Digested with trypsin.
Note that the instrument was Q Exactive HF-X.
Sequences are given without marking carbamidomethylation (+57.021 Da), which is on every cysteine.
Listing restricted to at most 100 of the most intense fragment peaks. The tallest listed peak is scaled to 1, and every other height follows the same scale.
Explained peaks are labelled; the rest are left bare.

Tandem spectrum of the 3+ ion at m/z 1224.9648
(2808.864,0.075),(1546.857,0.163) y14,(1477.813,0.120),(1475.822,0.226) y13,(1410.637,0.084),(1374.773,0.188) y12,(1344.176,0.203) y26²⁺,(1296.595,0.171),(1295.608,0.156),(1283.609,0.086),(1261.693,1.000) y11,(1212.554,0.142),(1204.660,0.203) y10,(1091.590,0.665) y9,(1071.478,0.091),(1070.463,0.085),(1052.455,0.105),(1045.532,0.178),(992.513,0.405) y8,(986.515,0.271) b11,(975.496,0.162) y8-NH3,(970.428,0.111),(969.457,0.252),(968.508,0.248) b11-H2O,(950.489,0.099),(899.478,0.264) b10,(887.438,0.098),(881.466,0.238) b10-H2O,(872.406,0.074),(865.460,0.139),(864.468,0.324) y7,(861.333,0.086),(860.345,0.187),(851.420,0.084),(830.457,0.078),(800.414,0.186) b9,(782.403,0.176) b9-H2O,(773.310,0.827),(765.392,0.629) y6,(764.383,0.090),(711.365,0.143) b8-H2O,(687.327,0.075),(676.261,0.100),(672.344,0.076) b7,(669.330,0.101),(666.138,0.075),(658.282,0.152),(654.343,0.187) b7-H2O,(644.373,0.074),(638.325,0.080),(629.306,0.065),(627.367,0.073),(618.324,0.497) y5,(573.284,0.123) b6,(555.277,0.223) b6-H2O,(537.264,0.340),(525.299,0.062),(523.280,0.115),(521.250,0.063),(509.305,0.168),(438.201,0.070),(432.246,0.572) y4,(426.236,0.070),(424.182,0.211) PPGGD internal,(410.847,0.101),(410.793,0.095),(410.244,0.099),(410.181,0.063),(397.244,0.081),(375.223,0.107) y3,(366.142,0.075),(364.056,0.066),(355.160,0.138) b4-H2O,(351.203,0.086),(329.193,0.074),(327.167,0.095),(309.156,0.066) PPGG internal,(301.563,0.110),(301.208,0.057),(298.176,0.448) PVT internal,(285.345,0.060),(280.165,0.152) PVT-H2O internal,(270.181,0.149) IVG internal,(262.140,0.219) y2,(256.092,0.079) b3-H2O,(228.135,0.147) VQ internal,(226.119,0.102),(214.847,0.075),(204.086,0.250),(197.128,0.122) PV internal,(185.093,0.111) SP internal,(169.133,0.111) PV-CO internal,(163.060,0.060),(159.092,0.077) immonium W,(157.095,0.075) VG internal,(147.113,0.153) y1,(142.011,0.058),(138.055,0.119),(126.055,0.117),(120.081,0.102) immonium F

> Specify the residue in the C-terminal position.
Lysine, written K.

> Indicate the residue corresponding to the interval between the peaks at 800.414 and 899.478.
That is a gap of 99.064, so it matches valine (V) (residue mass 99.068).

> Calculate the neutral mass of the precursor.
M = (m/z − 1.00728) × 3 = 3671.873 Da.

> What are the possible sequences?
* EGSVSIVGAVSPPGGDFSDPVTAATLGIVQVFWGLDK (high, 99%)

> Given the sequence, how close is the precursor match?
The calculated value is m/z 1224.9647, and the resulting error is +0.1 ppm.

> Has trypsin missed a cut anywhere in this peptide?
No, none.

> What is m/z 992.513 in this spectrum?
The ion observed at m/z 992.513 is y8. It represents the last 8 residues (QVFWGLDK), charge 1+.

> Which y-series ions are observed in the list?
y1, y2, y3, y4, y5, y6, y7, y8, y9, y10, y11, y12, y13, y14 and y26.